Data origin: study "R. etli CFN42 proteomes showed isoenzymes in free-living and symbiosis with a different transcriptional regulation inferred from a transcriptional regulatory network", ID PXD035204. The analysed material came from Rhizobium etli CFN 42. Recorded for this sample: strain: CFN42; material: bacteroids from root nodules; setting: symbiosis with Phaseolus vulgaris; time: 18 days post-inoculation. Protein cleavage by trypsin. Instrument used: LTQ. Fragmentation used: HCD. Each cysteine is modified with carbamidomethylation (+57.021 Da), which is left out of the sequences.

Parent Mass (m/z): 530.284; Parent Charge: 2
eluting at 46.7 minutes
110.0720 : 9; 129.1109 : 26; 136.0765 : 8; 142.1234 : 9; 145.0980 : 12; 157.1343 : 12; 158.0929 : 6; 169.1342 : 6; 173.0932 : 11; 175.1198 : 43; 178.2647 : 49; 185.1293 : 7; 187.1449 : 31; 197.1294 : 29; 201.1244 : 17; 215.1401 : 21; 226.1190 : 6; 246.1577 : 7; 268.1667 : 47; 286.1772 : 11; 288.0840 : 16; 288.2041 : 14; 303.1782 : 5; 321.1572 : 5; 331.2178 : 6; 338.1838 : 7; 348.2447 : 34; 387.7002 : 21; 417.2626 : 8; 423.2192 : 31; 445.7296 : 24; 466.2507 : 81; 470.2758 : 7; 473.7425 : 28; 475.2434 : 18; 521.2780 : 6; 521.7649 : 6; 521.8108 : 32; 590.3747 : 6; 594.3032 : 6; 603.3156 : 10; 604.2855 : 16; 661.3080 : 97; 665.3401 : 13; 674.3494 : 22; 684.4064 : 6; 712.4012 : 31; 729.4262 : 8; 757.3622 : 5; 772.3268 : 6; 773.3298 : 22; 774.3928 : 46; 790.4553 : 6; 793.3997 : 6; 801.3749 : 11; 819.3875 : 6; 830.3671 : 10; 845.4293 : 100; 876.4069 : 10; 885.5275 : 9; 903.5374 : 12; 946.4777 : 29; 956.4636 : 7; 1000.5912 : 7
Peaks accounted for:
y1 175.1198
y2 338.1838
y3 475.2434
y4 604.2855
y5 661.3080
y6 774.3928
y6++ 387.7002
y7 845.4293
y7++ 423.2192
y8 946.4777
y8++ 473.7425
b2 215.1401
b3 286.1772
y1-NH3 158.0929
y2-NH3 321.1572
y6-NH3 757.3622
b2-H2O 197.1294
b3-H2O 268.1667
a2 187.1449
precursor-H2O++ 521.2780
internal TA-CO 145.0980
internal AL-CO 157.1343
internal TA 173.0932
internal AL 185.1293
immonium H 110.0720
immonium Y 136.0765
Match: LTALGEHYR, near certain
PTMs: none; Intensity explained: 54%; Bond coverage: 8 of 8; Protein match: Peptidase protein (Caspase-1 like protein) (RHE_PA00011, Q2K2A2); Species: Rhizobium etli; Precursor neutral mass: 1058.553 Da; Residues whose order the peaks leave open: none